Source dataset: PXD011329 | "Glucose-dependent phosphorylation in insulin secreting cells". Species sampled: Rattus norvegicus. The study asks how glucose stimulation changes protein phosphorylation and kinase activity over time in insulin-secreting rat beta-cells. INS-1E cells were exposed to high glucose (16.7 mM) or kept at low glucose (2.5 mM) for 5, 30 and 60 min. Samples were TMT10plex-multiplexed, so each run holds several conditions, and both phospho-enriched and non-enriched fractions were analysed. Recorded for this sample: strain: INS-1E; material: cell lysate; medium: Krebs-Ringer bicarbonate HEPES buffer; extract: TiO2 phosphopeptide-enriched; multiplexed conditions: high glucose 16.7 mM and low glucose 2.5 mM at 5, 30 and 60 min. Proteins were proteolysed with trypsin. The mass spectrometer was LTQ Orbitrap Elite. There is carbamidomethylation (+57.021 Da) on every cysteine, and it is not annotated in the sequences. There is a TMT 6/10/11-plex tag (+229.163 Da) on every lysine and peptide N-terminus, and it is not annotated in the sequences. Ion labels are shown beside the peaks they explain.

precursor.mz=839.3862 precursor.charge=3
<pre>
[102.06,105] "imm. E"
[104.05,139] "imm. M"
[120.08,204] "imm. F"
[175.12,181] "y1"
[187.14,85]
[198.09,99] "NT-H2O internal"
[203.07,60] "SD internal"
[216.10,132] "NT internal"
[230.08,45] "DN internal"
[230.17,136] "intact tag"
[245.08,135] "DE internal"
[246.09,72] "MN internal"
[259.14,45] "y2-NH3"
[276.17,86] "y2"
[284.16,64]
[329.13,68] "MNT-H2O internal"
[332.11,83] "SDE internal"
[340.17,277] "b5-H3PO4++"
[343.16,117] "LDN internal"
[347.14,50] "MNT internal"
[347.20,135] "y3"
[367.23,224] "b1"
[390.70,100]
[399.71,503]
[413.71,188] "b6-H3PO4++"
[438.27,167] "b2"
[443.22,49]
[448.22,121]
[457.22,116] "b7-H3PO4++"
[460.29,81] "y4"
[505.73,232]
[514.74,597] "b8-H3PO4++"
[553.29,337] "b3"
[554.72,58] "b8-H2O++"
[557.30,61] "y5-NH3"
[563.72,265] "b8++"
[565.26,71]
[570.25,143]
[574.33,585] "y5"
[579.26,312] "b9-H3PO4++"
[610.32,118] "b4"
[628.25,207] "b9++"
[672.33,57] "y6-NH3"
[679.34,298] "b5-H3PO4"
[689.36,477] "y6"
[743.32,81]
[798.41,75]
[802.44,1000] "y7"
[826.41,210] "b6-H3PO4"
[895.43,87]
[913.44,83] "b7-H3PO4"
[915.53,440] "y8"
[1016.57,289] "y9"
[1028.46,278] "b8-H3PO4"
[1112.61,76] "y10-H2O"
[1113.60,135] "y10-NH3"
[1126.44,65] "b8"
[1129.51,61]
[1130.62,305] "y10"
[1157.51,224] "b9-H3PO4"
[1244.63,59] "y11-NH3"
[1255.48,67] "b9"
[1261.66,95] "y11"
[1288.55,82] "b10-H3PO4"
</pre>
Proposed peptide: HADGS[Phospho]FSDEMNTILDNLATR
Probability correct: 99%
Alternative assignments: none in contention
Theoretical neutral mass: 2515.1253 Da | Error: +4.5 ppm | Intensity explained: 85% | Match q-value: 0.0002 | Species: Rattus norvegicus | Order not shown by the fragments: S5-D8